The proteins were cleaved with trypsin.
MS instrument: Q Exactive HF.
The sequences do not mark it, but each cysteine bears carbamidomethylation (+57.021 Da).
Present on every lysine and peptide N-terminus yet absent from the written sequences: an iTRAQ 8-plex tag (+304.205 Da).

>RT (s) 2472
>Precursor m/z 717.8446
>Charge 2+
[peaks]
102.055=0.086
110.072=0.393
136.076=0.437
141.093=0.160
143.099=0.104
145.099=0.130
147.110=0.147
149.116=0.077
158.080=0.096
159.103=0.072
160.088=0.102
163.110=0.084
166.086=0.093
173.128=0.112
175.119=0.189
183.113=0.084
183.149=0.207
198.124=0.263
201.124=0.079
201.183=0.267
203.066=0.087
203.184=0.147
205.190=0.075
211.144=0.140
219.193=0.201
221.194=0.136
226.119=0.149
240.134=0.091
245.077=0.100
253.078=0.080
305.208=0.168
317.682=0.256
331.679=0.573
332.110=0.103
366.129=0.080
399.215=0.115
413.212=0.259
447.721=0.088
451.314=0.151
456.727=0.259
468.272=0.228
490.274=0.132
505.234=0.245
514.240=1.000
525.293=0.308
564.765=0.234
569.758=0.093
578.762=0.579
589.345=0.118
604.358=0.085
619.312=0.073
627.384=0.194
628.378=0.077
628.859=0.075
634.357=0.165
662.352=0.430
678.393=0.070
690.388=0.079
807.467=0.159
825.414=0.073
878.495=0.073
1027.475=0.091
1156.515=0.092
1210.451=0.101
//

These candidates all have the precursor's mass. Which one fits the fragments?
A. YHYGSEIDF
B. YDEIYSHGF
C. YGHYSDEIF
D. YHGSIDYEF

The answer is YGHYSDEIF, option C. Matching b and y ions: 5 for A, 3 for B, 11 for C and 3 for D.

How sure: almost certain
Peak annotations: 102.055 [imm. E], 110.072 [imm. H], 136.076 [imm. Y], 166.086 [y1], 203.066 [internal SD], 245.077 [internal DE], 305.208 [whole tag], 332.110 [internal SDE], 366.129 [internal YSD], 413.212 [b4^2+], 447.721 [b5-H2O^2+], 456.727 [b5^2+], 468.272 [b1], 514.240 [b6^2+], 525.293 [b2], 569.758 [b7-H2O^2+], 578.762 [b7^2+], 634.357 [a3], 662.352 [b3], 825.414 [b4], 1027.475 [b6], 1156.515 [b7]